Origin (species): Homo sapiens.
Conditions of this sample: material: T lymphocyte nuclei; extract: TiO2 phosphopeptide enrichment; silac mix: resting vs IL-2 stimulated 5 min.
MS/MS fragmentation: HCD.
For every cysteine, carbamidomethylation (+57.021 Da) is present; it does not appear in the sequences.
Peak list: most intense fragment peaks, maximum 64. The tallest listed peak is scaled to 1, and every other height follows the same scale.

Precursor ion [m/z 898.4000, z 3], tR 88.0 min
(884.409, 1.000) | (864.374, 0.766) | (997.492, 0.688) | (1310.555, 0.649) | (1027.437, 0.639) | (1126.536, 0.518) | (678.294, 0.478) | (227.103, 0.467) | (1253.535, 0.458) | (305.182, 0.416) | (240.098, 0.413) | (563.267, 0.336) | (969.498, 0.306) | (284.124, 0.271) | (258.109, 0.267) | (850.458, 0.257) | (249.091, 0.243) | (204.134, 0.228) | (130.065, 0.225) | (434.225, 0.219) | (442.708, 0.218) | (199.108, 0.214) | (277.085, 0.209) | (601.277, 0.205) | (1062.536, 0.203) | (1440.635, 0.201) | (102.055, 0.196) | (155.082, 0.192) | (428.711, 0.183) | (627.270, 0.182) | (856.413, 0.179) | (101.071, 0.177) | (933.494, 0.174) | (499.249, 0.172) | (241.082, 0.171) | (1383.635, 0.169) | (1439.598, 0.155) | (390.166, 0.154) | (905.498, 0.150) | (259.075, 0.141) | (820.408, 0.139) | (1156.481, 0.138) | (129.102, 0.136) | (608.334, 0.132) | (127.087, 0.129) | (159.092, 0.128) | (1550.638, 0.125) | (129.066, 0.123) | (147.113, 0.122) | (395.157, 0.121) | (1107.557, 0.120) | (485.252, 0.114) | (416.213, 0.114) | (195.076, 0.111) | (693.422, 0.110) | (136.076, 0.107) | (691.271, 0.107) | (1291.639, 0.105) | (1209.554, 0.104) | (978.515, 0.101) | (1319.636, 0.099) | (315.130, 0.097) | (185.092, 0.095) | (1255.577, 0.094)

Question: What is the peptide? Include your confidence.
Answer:
- M(ox)EPRAPWIEQEGPEYWDEETGK - near certain

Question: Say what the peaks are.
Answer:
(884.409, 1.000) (b7) | (864.374, 0.766) (y7) | (997.492, 0.688) (b8) | (1310.555, 0.649) (y11) | (1027.437, 0.639) (y8) | (1126.536, 0.518) (b9) | (678.294, 0.478) (y6) | (227.103, 0.467) (int. EP) | (1253.535, 0.458) (y10) | (305.182, 0.416) (y3) | (240.098, 0.413) (int. EQ-H2O) | (563.267, 0.336) (y5) | (969.498, 0.306) (a8) | (284.124, 0.271) (int. EGP) | (258.109, 0.267) (int. EQ) | (850.458, 0.257) (none) | (249.091, 0.243) (a2) | (204.134, 0.228) (y2) | (130.065, 0.225) (none) | (434.225, 0.219) (y4) | (442.708, 0.218) (b7++) | (199.108, 0.214) (int. EP-CO) | (277.085, 0.209) (b2) | (601.277, 0.205) (b5) | (1062.536, 0.203) (b9-CH4SO) | (1440.635, 0.201) (none) | (102.055, 0.196) (imm. E) | (155.082, 0.192) (int. GP) | (428.711, 0.183) (none) | (627.270, 0.182) (y10++) | (856.413, 0.179) (a7) | (101.071, 0.177) (imm. Q) | (933.494, 0.174) (b8-CH4SO) | (499.249, 0.172) (b8++) | (241.082, 0.171) (none) | (1383.635, 0.169) (b11) | (1439.598, 0.155) (y12) | (390.166, 0.154) (int. PEY) | (905.498, 0.150) (none) | (259.075, 0.141) (b2-H2O) | (820.408, 0.139) (b7-CH4SO) | (1156.481, 0.138) (y9) | (129.102, 0.136) (y1-H2O) | (608.334, 0.132) (int. PRAPW) | (127.087, 0.129) (int. GP-CO) | (159.092, 0.128) (imm. W) | (1550.638, 0.125) (y13-NH3) | (129.066, 0.123) (none) | (147.113, 0.122) (y1) | (395.157, 0.121) (none) | (1107.557, 0.120) (none) | (485.252, 0.114) (none) | (416.213, 0.114) (y4-H2O) | (195.076, 0.111) (none) | (693.422, 0.110) (none) | (136.076, 0.107) (imm. Y) | (691.271, 0.107) (int. PEYWD) | (1291.639, 0.105) (none) | (1209.554, 0.104) (none) | (978.515, 0.101) (none) | (1319.636, 0.099) (b11-CH4SO) | (315.130, 0.097) (int. QEG) | (185.092, 0.095) (none) | (1255.577, 0.094) (none)

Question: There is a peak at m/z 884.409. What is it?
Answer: It is b7 at m/z 884.409: the first 7 residues (MEPRAPW), charge 1+.

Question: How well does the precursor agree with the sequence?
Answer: Error in ppm: +1.1 (calculated m/z 898.3990).